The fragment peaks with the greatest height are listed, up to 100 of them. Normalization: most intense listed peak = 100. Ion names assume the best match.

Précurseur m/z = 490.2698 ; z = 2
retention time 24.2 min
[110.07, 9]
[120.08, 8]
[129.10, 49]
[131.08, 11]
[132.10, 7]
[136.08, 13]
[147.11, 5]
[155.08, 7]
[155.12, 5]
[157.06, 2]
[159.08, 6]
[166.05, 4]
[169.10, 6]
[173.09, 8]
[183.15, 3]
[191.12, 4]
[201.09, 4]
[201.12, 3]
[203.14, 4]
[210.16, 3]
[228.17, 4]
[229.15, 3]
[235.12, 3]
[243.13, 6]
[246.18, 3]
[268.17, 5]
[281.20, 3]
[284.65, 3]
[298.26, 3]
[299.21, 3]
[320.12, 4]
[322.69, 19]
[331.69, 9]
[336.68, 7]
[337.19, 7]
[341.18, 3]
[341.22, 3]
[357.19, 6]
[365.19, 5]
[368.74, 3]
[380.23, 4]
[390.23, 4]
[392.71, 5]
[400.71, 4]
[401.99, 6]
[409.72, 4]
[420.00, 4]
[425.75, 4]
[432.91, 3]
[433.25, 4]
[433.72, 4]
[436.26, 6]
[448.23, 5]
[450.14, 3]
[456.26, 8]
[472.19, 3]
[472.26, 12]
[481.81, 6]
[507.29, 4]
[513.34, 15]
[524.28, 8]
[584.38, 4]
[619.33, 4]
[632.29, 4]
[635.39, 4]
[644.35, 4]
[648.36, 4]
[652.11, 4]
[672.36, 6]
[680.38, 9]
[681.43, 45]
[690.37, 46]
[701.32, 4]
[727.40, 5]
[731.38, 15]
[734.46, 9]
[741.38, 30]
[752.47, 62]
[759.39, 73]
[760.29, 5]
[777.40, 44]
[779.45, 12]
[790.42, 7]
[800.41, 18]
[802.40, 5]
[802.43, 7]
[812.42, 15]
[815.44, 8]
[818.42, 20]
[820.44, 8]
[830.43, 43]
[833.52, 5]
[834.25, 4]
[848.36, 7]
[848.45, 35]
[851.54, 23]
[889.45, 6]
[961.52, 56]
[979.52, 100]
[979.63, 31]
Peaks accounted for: 110.07 immonium H, 132.10 y1, 173.09 a2, 201.09 b2, 203.14 y2, 331.69 y6-H2O 2+, 336.68 b6-H2O 2+, 390.23 y7 2+, 425.75 y8 2+, 456.26 b4, 524.28 y5, 672.36 b6-H2O, 680.38 y6, 690.37 b6, 759.39 b7-H2O, 777.40 b7, 779.45 y7, 820.44 a8, 830.43 b8-H2O, 848.45 b8
Best match: EAVRPHSAL, probability 0.99
PTMs: none; Calculated monoisotopic mass: 978.5247 Da; Precursor error: +0.4 ppm; Protein match: Metal transporter CNNM3 (CNNM3, Q8NE01); Location: 108-116; Species: Homo sapiens
Further peaks fit a co-eluting peptide: KVAPAPAVVK, 2+, precursor 490.32. Ions: 147.11 y1, 228.17 b2, 246.18 y2, 299.21 b3, 513.34 y5, 584.38 y6, 635.39 b7, 681.43 y7, 734.46 b8, 752.47 y8, 833.52 b9, 851.54 y9

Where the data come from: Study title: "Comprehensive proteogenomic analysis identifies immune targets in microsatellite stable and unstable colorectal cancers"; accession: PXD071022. The specimen is from Homo sapiens. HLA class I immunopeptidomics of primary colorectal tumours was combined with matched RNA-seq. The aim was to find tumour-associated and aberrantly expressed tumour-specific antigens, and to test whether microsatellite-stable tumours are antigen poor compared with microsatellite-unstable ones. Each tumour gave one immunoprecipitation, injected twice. Recorded for this sample: material: primary tumor tissue (large intestine); clinical group: colorectal adenocarcinoma; extract: HLA class I peptides (W6/32 immunoprecipitation). Protease: none. Acquired on Orbitrap Ascend.